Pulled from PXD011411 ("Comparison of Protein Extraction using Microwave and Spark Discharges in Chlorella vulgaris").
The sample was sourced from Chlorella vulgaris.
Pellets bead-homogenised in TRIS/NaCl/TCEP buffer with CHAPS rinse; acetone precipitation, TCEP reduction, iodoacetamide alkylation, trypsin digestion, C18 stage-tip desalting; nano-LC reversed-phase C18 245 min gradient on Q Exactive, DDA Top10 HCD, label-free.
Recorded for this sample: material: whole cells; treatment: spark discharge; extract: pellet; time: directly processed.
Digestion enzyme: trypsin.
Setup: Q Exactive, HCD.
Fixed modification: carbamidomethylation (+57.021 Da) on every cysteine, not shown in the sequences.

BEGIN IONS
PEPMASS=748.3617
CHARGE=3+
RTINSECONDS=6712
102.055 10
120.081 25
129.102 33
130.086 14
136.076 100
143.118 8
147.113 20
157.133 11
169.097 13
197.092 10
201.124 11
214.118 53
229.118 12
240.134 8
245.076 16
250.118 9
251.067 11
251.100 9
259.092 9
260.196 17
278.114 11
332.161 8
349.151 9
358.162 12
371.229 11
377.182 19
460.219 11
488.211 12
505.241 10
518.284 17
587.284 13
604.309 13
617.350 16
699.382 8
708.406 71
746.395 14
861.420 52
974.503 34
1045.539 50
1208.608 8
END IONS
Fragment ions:
102.055	imm E
129.102	y1-H2O
130.086	y1-NH3
136.076	imm Y
147.113	y1
197.092	b2-NH3
201.124	internal VT
214.118	b2
229.118	internal LD
245.076	internal DE
250.118	internal NY-CO
259.092	internal EE
260.196	y2
278.114	internal NY
349.151	internal NYA
358.162	internal LDE
371.229	y3-H2O
377.182	b3
488.211	b5-NH3
505.241	b5
518.284	y4
587.284	b6-NH3
604.309	b6
617.350	y5
746.395	y6
861.420	y7
974.503	y8
1045.539	y9
1208.608	y10
First choice: VNYAGVTTN[+0.9840]NYALDEVEELK (prob. 55%); else VNYAGVTTNN[+0.9840]YALDEVEELK (prob. 35%)
Too few site-determining ions to place the modification firmly.
Protein match: Photosystem I reaction center subunit IV (D9Q98_003953, A0A9D4TRA9)
Position in protein: 79-98
Measured neutral mass: 2242.063 Da